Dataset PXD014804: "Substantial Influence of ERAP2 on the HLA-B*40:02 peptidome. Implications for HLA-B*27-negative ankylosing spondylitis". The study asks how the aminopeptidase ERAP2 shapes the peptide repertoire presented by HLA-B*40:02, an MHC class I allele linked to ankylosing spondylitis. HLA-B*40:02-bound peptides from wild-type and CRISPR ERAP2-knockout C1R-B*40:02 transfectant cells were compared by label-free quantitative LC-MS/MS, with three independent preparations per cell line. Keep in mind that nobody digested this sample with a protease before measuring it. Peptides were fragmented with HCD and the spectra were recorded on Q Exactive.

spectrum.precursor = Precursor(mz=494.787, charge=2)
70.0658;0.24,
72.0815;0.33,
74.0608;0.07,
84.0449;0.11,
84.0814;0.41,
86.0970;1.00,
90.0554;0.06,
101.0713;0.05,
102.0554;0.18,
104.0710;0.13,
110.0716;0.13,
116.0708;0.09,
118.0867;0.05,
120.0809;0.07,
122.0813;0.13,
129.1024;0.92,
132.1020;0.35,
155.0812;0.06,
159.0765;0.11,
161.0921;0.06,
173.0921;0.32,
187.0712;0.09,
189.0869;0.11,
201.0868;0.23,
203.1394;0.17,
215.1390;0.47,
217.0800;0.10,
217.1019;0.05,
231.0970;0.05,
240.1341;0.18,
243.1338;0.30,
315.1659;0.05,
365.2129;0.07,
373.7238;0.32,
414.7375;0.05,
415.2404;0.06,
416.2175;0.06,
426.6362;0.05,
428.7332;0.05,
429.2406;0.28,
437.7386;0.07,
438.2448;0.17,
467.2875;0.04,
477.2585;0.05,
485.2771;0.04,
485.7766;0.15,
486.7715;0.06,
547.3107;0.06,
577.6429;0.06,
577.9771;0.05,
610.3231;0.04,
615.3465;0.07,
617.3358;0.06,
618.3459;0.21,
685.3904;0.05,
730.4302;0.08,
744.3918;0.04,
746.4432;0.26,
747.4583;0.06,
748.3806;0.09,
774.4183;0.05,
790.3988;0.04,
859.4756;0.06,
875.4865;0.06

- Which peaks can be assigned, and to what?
  y1	132.1020
y2	203.1394
y5	547.3107
y6	618.3459
y7	746.4432
y7^2	373.7238
y8	875.4865
y8^2	438.2448
b2	243.1338
b6	685.3904
b8^2	429.2406
y7-NH3^2	365.2129
a2	215.1390
prec-H2O^2	485.7766
internal TA-H2O	155.0812
internal AD-CO	159.0765
internal TA	173.0921
internal AD	187.0712
internal KAD	315.1659
internal ADKT	416.2175
imm(T)	74.0608
imm(E-H2O)	84.0449
imm(K-NH3)	84.0814
imm(L/I)	86.0970
imm(E)	102.0554

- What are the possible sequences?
  LEKADKTAL [99%]

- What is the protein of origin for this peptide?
  Cyclin-T1 (CCNT1, O60563), residues 452 to 460.